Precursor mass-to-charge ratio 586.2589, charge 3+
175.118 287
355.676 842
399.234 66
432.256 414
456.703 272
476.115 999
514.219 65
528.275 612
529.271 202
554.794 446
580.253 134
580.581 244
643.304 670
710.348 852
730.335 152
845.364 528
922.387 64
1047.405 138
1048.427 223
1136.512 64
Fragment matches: y3 = 432.256, y5 = 710.348, y5²⁺ = 355.676, y7²⁺ = 456.703, y8²⁺ = 514.219, b3 = 399.234, b4 = 528.275, b5 = 643.304, b6 = 730.335, b7 = 845.364, y4-H2O = 529.271, p-H2O³⁺ = 580.253, p-NH3³⁺ = 580.581
Best match: REIEN(+0.98)SDSDYDREK
Confidence: very high, 99%
PTMs: deamidation on N5
Formula: C70H109N21O32
Mass error: +0.1 ppm
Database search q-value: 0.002
Precursor neutral mass: 1755.755 Da
Residues whose order the peaks leave open: R1-I3, S8-D9, Y10-D11, R12-K14

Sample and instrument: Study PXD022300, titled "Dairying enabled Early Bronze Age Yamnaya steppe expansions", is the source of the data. Conditions of this sample: organism: Homo sapiens; material: dental calculus (ancient). Protease: trypsin. Acquired on Q Exactive HF.